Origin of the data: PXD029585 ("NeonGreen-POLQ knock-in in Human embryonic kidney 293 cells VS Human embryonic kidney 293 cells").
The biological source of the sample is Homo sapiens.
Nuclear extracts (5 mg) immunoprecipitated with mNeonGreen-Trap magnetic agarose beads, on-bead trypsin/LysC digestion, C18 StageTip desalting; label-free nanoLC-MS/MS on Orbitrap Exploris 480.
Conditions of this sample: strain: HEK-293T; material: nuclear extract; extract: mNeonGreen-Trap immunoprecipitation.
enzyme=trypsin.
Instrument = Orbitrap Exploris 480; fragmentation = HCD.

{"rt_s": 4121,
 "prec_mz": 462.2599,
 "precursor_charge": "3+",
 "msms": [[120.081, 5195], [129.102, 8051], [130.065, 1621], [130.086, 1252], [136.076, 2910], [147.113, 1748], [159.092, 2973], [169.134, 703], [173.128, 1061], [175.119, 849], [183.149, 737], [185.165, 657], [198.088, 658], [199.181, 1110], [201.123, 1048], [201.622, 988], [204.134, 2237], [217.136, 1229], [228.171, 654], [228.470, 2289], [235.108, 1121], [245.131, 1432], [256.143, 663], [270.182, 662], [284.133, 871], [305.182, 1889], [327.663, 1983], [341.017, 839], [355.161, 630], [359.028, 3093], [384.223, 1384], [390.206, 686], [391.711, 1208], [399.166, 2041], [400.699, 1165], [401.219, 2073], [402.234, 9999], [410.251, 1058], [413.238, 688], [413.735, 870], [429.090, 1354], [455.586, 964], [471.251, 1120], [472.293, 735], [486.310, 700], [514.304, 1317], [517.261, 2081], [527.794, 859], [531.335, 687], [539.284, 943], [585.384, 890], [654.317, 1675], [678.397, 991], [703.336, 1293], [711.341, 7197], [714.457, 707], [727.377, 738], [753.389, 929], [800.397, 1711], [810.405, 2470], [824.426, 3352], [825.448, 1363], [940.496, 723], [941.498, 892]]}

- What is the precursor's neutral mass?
  1383.758 Da; that is (m/z − 1.00728) times 3.

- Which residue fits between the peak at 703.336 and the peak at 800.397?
  The two peaks differ by 97.061; this matches proline (P), residue mass 97.053.

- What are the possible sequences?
  VKIMLPWDPTGK
Probability: 0.99
Other contenders: -

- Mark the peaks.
  129.102 y1-H2O | 130.086 y1-NH3 | 147.113 y1 | 159.092 imm W | 201.622 y4^2+ | 204.134 y2 | 228.171 b2 | 305.182 y3 | 384.223 y4-H2O | 399.166 int(PWD) | 400.699 y7^2+ | 402.234 y4 | 472.293 b4 | 486.310 int(KIML) | 517.261 y5 | 585.384 b5 | 703.336 y6 | 800.397 y7

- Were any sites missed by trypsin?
  1 in total, after K2.

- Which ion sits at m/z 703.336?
  Identity of m/z 703.336: y6 - the last 6 residues (WDPTGK), charge 1+.

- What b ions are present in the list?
  b2, b4 and b5.

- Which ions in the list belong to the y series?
  y1, y2, y3, y4, y5, y6 and y7.